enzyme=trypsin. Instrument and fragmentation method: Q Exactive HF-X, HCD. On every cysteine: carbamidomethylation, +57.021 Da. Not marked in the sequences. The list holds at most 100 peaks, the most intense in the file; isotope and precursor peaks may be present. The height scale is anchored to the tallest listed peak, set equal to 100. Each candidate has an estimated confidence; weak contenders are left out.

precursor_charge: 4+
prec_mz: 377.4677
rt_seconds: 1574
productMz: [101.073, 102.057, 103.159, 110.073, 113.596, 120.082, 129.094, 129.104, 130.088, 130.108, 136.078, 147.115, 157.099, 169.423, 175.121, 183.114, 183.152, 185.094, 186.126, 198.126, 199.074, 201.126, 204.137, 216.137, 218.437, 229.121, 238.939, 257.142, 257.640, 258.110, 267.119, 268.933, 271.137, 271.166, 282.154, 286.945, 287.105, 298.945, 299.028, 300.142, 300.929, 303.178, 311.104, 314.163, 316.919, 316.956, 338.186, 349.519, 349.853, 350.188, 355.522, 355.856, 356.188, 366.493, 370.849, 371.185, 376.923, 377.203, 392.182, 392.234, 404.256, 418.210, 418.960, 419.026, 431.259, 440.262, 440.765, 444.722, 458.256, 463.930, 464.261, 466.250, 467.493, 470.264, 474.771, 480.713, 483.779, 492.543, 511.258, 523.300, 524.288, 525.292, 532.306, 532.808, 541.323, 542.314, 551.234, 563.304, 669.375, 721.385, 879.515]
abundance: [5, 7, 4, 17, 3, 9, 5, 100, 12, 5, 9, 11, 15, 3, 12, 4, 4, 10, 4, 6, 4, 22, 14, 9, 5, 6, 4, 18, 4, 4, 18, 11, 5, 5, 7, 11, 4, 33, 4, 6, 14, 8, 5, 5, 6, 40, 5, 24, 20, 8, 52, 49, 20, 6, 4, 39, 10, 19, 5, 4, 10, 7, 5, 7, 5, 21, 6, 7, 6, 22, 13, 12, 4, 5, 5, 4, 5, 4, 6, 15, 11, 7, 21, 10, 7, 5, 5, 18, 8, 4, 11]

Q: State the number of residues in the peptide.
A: Its length is 14 residues.

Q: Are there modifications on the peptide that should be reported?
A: The answer is no.

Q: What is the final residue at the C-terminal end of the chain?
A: Lysine, i.e. K.

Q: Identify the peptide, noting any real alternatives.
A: VESKPSPLQHTVGK
Probability: 99%

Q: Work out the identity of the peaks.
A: 101.073 imm(Q), 102.057 imm(E), 110.073 imm(H), 129.104 y_1-18, 130.088 y_1-17, 130.108 y_1-18 M+1, 147.115 y_1, 186.126 y_2-18, 201.126 a_2, 204.137 y_2, 229.121 b_2, 338.186 HTV internal, 404.256 y_4, 431.259 y_8-18^2, 440.262 y_8^2, 440.765 y_8^2 M+1, 466.250 QHTV internal, 474.771 y_9-18^2, 483.779 y_9^2, 523.300 y_5-18, 524.288 y_5-17, 525.292 y_5-17 M+1, 532.306 y_10^2, 532.808 y_10^2 M+1, 669.375 y_6, 879.515 y_8

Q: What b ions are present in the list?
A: b2.

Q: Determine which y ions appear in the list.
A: y1, y2, y4, y6, y8, y9 and y10.

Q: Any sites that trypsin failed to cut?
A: No site was missed.